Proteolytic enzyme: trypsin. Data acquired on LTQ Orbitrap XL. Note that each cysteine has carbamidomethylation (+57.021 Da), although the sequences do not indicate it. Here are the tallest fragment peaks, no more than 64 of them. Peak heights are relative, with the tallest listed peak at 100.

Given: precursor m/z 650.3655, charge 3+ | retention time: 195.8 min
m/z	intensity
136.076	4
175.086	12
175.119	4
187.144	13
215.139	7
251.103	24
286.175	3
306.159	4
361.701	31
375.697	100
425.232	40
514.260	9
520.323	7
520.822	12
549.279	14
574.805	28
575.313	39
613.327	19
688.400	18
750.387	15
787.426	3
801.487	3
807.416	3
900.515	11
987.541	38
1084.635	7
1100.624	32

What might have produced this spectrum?
1. LREDVHVLGELLGETIR (0.99)

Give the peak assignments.
175.119 y1
187.144 int TI-CO
215.139 int TI
375.697 b6++
425.232 b7++
514.260 b4
574.805 b10++
575.313 y5
613.327 b5
688.400 y6
750.387 b6
801.487 y7
987.541 y9
1100.624 y10

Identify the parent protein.
Phosphoenolpyruvate carboxylase (ppc, Q88MR4), residues 8 to 24.